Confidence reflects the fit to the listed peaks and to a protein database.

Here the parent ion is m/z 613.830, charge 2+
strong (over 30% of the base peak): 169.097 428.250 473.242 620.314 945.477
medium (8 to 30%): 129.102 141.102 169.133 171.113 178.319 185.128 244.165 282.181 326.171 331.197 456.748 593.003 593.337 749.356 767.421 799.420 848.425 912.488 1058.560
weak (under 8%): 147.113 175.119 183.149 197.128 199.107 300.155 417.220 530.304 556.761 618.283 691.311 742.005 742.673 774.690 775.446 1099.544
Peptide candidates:
1) APLPVEPQGYR, probability 0.99
Backbone bonds with an ion: 6 of 10; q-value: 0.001
Peak assignments: 945.477 -> y8 | 169.097 -> b2 | 473.242 -> y8^2 | 620.314 -> y5 | 749.356 -> y6 | 1058.560 -> y9 | 141.102 -> a2 | 848.425 -> y7 | 282.181 -> b3 | 326.171 -> internal PVE | 169.133 -> internal PV-CO | 197.128 -> internal PV | 175.119 -> y1

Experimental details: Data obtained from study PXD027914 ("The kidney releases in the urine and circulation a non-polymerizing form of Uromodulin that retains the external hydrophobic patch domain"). The sample: organism: Homo sapiens; method: Orbitrap Fusion Lumos, trypsin digest, EThcD. Peptides were generated by digestion with trypsin. Fragmentation was done with HCD.